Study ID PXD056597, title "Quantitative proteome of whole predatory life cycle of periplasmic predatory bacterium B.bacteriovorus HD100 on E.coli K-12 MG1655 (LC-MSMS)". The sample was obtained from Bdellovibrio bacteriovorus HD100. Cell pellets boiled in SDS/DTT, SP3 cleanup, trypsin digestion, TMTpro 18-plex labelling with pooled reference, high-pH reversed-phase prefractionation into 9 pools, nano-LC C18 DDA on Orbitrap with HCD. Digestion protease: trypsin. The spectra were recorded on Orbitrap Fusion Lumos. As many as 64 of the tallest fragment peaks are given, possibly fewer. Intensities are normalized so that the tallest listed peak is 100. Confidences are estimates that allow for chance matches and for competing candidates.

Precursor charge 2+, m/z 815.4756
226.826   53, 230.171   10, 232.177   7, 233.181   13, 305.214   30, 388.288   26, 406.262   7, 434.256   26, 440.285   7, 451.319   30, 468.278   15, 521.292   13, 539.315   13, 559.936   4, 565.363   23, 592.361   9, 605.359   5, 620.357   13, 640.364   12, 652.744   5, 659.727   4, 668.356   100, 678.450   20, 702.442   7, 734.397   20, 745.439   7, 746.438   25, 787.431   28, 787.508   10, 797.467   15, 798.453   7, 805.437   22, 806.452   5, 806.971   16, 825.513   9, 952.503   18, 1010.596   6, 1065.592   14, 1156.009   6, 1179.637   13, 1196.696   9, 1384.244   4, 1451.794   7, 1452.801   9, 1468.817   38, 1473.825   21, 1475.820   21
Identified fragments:
m/z 451.32: y1
m/z 565.36: y2
m/z 678.45: y3
m/z 825.51: y4
m/z 1010.60: y6
m/z 1196.70: y8
m/z 434.26: b1
m/z 521.29: b2
m/z 620.36: b3
m/z 734.40: b4
m/z 805.44: b5
m/z 952.50: b6
m/z 1065.59: b7
m/z 1179.64: b8
m/z 787.43: b5-H2O
m/z 406.26: a1
m/z 592.36: a3
m/z 806.97: prec-NH3^2
m/z 305.21: tag ion
Best hit: (+304.21)-ESVNAFLNK(+304.21)
Match probability: 0.99
Modifications: a TMTpro tag on the N-terminus and a TMTpro tag on K9
Precursor mass error: -1.0 ppm
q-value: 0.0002
From protein: Acetylornithine/succinyldiaminopimelate aminotransferase (argD, Q6MRF9)
Neutral mass: 1628.937 Da
Order not fixed by the main ion series: none